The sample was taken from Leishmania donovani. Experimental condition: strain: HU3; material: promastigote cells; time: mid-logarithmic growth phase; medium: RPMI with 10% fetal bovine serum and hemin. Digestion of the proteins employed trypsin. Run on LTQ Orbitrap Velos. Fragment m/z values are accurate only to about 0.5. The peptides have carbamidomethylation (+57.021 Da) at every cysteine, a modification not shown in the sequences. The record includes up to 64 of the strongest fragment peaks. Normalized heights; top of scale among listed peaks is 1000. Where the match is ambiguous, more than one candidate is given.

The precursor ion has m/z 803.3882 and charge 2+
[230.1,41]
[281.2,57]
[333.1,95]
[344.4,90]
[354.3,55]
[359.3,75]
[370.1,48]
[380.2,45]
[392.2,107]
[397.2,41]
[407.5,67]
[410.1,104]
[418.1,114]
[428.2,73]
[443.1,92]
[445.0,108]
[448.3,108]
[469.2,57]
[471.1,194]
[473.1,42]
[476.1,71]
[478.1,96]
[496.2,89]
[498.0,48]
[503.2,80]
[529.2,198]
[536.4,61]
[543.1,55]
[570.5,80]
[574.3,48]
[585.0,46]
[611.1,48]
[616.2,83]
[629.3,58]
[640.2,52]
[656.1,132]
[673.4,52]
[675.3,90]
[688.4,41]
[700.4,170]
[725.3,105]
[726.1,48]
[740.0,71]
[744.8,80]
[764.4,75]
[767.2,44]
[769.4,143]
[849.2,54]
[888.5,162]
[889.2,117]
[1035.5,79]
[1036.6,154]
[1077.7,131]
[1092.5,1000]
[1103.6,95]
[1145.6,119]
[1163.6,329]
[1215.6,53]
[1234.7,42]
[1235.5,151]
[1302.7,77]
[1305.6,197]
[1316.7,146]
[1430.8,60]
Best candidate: GSGVAAAGFSNASHSGTK (99%)
Modified residues: none; Chemical formula: C66H104N22O25; Error: +4.7 ppm; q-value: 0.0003
Marked peaks:
230.1: y2-H2O
354.3: b5-H2O
392.2: y4
443.1: b6
445.0: y9++
496.2: b7-H2O
529.2: y5
543.1: a8
616.2: y6
700.4: b9-H2O
888.5: y9
1035.5: y10
1077.7: b13
1092.5: y11
1145.6: y12-H2O
1163.6: y12
1234.7: y13
1305.6: y14